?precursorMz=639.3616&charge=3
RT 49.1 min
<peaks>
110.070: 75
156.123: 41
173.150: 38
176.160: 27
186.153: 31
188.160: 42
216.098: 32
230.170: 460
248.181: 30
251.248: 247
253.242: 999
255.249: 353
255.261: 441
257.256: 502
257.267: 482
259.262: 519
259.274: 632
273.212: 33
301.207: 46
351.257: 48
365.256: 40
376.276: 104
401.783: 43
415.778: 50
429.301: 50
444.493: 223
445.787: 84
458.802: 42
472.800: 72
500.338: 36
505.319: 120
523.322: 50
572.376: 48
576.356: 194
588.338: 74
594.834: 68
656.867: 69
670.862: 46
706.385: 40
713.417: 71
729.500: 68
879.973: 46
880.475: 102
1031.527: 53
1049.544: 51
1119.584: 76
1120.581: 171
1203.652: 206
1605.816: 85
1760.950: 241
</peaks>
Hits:
- [TMT6plex]-AAK[TMT6plex]EESEHAEK[TMT6plex], probability 90%
Intensity explained: 20%
Observed mass: 1915.063 Da
Order not fixed by the main ion series: A2-K3, E4-E7
Peak labels: 110.070 is imm H, 230.170 is cleaved tag, 273.212 is a1, 301.207 is b1, 365.256 is b3++, 376.276 is y1, 505.319 is y2, 576.356 is y3, 670.862 is b8++, 706.385 is b9++, 713.417 is y4, 729.500 is b3, 1203.652 is b7

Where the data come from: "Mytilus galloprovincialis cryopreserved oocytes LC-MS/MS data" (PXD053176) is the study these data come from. This one is from Mytilus galloprovincialis. Recorded for this sample: material: oocytes; multiplexed conditions: seawater control, DMSO 1.5 M, ethylene glycol 1.5 M, each cryoprotectant with flash freezing or monitored slow freezing; fraction: 3. Digest: trypsin. MS instrument: LTQ Orbitrap Elite.